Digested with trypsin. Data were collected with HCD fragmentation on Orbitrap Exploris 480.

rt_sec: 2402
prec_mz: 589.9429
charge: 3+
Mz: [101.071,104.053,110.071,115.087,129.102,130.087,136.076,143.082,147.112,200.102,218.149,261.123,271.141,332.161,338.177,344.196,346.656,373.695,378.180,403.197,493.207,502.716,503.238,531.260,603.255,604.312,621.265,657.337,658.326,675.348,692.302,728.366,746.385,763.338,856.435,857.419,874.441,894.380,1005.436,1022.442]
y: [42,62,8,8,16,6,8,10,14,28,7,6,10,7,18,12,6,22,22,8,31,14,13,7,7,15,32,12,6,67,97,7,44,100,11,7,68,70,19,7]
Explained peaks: y(1)+ +K 147.112, y(2)+ +A 218.149, y(3)+ +C[+57.0215] 378.180, y(4)+ +D 493.207, y(5)+ +Q 621.265, y(6)+ +A 692.302, y(6)++ 346.656, y(7)+ +A 763.338, y(8)+ +M 894.380, y(9)+ +Q 1022.442, b(3)+ +KNT 344.196, b(5)+ +PY 604.312, b(6)+ +A 675.348, b(6)++ 338.177, b(7)+ +A 746.385, b(7)++ 373.695, b(8)+ +Q 874.441, b(9)++ +M 503.238, y(1)-H2O+ 129.102, y(1)-NH3+ 130.087, y(5)-H2O+ 603.255, y(9)-H2O++ 502.716, b(6)-H2O+ 657.337, b(6)-NH3+ 658.326, b(7)-H2O+ 728.366, b(8)-H2O+ 856.435, b(8)-NH3+ 857.419, int. AA-CO 115.087, int. AA 143.082, int. AQ 200.102, int. PY 261.123, int. AAQ 271.141, int. PYA 332.161, int. PYAA 403.197, imm(Q) 101.071, imm(M) 104.053, imm(Y) 136.076
Top candidate: KNTPYAAQMAAQDC[+57.0215]AK [99%]
Molecular formula: C73H118N22O25S2; Monoisotopic mass: 1766.8080 Da; Bond coverage: 12 of 15; Residues the ladder does not order: K1-T3, P4-Y5